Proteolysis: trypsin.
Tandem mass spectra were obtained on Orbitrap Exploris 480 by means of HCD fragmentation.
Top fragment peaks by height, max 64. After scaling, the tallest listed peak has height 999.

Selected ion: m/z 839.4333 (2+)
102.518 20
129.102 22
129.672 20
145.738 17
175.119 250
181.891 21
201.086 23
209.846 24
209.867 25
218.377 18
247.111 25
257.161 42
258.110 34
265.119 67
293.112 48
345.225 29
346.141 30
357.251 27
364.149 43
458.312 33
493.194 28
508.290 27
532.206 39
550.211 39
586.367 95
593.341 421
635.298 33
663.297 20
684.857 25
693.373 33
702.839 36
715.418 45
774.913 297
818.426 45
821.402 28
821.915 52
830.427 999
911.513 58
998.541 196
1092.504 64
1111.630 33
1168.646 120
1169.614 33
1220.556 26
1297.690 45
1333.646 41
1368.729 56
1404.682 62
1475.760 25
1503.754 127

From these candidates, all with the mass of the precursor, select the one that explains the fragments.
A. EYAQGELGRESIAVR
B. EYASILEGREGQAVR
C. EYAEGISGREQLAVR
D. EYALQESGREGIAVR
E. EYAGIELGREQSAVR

C
How many b and y ions match? 12 for A, 10 for B, 20 for C, 12 for D and 12 for E.

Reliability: confident, 99%
Matched peaks: 830.43 precursor-H2O²⁺; 593.34 y11²⁺; 774.91 y14²⁺; 175.12 y1; 998.54 y9-NH3; 1503.75 b14; 1168.65 y11-NH3; 586.37 y5; 265.12 a2; 1092.50 b10; 1404.68 b13; 911.51 y8-NH3; 1368.73 y13-NH3; 293.11 b2; 1297.69 y12-NH3; 715.42 y6; 364.15 b3; 257.16 y2-NH3; 1333.65 b12; 550.21 b5; 532.21 b5-H2O; 702.84 b13²⁺; 258.11 int(EQ); 458.31 y4; 693.37 y13²⁺; 1111.63 y10-NH3; 346.14 b3-H2O; 345.23 y3; 493.19 b4; 508.29 y9²⁺; 1220.56 b11; 1475.76 a14; 684.86 y13-NH3²⁺; 201.09 int(AE); 663.30 b6